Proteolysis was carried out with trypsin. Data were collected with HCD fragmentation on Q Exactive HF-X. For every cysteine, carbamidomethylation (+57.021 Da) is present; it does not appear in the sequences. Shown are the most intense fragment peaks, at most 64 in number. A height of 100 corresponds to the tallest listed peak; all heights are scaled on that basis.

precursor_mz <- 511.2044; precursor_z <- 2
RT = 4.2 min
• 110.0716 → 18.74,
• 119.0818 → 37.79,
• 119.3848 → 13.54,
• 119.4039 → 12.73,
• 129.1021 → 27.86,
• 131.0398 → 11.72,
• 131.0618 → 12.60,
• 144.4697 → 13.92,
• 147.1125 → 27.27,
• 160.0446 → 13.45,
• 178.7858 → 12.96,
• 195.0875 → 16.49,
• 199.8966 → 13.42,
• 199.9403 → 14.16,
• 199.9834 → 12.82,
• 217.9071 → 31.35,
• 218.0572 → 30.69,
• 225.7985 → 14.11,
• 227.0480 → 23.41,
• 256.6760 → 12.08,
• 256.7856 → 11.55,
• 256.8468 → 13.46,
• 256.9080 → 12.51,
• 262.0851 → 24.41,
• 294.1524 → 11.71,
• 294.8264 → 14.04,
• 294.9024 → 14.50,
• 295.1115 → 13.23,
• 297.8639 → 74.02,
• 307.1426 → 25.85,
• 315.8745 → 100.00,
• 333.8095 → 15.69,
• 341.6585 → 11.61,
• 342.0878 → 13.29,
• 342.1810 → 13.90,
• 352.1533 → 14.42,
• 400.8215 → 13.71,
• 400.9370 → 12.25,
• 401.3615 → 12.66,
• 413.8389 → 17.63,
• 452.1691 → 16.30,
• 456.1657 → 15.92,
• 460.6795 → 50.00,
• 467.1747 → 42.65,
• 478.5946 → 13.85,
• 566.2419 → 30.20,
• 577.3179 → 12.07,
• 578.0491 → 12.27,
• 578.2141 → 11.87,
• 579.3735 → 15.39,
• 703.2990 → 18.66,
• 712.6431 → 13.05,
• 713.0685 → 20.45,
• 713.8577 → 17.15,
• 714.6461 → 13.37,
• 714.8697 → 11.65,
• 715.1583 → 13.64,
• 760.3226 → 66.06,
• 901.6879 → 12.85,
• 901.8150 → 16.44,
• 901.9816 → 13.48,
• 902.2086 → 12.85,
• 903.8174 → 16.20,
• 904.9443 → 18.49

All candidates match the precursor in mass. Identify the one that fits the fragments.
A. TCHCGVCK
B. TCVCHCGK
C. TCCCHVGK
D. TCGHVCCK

Selected: D, TCGHVCCK. Tally of matched b and y ions: 5 for A, 4 for B, 4 for C and 10 for D.

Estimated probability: 99%
Annotated peaks: [(110.0716, "Imm-H"), (129.1021, "y1-H2O+"), (147.1125, "y1+"), (262.0851, "b2+"), (307.1426, "y2+"), (352.1533, "y5++"), (452.1691, "y7-NH3++"), (456.1657, "b4+"), (460.6795, "y7++"), (467.1747, "y3+"), (566.2419, "y4+"), (703.2990, "y5+"), (760.3226, "y6+")]